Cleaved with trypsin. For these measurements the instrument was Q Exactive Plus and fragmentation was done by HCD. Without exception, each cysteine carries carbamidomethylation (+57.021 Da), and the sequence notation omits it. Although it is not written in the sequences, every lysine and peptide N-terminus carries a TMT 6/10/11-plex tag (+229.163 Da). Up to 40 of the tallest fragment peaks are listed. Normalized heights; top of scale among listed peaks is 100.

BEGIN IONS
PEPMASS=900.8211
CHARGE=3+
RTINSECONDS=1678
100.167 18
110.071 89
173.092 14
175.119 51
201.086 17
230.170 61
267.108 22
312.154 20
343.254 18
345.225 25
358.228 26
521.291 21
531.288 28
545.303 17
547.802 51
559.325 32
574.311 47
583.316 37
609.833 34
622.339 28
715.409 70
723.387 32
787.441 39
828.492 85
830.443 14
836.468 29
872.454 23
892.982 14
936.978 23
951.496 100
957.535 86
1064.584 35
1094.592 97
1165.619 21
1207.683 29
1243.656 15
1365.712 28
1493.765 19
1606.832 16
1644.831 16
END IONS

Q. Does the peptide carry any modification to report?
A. No modifications to list.

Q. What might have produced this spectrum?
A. QYTTLDLTAEQIHEIGLAEVAR
Certainty: very high
Alternative assignments: none found

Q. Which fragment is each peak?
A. imm. H 110.071, internal-TA 173.092, y1 175.119, internal-AE 201.086, tag ion 230.170, internal-HE 267.108, y3 345.225, b1 358.228, b2 521.291, y5 545.303, y10^2 547.802, b3 622.339, y7 715.409, b4 723.387, y8 828.492, b5 836.468, b13^2 872.454, b14^2 936.978, b6 951.496, y9 957.535, b7 1064.584, y10 1094.592, b8 1165.619, y11 1207.683, b10 1365.712, b11 1493.765